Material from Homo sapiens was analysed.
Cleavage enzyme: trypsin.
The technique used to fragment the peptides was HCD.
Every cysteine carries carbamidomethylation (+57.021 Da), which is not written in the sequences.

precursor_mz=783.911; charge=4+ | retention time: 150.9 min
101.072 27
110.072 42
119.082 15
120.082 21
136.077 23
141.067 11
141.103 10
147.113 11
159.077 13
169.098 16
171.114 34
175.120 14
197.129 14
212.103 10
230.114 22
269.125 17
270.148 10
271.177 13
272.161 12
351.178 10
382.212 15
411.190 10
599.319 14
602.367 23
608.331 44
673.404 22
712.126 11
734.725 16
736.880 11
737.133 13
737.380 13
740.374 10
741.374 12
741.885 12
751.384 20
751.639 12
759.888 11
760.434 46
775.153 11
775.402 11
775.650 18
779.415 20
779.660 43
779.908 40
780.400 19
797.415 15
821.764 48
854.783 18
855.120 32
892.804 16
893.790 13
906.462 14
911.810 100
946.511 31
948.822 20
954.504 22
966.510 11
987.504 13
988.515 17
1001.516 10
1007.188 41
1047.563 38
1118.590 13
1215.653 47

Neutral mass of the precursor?
3131.615 Da, from (m/z − 1.00728) × 4.

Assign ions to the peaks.
175.12 (y1+ +R) | 602.37 (y6+) | 673.40 (y7+ +A) | 760.43 (y8+ +S) | 946.51 (y9+ +W) | 1047.56 (y10+ +T) | 1118.59 (y11+ +A) | 1215.65 (y12+ +P) | 608.33 (y12++) | 797.42 (y16++) | 966.51 (y19++ +PQL) | 734.73 (y22+++ +GGR) | 821.76 (y24+++ +NF) | 854.78 (y25+++ +V) | 892.80 (y26+++ +N) | 911.81 (y27+++ +G) | 954.50 (y28+++ +Q) | 1007.19 (y30+++ +GT) | 171.11 (b2+ +IG) | 272.16 (b3+ +T) | 599.32 (y12-H2O++) | 740.37 (y15-NH3++) | 382.21 (b4-H2O+) | 779.42 (precursor-H2O++++) | 779.66 (precursor-NH3++++) | 141.07 (int. GT-H2O) | 141.10 (int. PA-CO) | 159.08 (int. GT) | 169.10 (int. PA) | 212.10 (int. TQ-H2O) | 230.11 (int. TQ) | 270.15 (int. PAT) | 101.07 (imm Q) | 110.07 (imm H) | 120.08 (imm F) | 779.91 (precursor-NH3++++ M+1) | 855.12 (y25+++ M+1)

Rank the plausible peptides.
IGTQGNVNFGGRPQLPGSHPATWSAGGIISR (secure)

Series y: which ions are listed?
y1, y6, y7, y8, y9, y10, y11, y12, y16, y19, y22, y24, y25, y26, y27, y28 and y30.